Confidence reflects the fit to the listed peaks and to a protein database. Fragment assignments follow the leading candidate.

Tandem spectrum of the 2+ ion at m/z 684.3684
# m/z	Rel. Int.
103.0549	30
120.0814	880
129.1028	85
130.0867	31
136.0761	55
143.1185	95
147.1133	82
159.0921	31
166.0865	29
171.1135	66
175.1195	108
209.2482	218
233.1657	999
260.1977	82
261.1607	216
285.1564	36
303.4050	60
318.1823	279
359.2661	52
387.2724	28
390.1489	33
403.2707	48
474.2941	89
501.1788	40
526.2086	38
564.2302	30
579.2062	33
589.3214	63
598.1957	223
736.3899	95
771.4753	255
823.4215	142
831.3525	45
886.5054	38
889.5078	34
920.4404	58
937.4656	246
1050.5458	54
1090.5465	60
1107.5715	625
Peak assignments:
- y1, 147.1133
- y2, 260.1977
- y3, 359.2661
- y4, 474.2941
- y5, 589.3214
- y6, 736.3899
- y7, 823.4215
- y8, 937.4656
- y9, 1050.5458
- y10, 1107.5715
- b2, 261.1607
- b3, 318.1823
- y1-H2O, 129.1028
- y1-NH3, 130.0867
- y8-NH3, 920.4404
- y10-NH3, 1090.5465
- a2, 233.1657
- internal IG-CO, 143.1185
- internal IG, 171.1135
- internal GLN, 285.1564
- immonium F, 120.0814
Ranking:
#1 FIGLNSFDDVLK (99%)
Mods: none | Theoretical neutral mass: 1366.7133 Da | Intensity explained: 76% | Cleavages seen: 10 of 11 | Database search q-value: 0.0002 | Cleavage: one end was not made by the enzyme

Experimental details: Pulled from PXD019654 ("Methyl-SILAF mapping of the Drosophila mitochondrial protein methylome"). Derived from Drosophila melanogaster. Protein cleavage by trypsin. Fragmentation technique: HCD.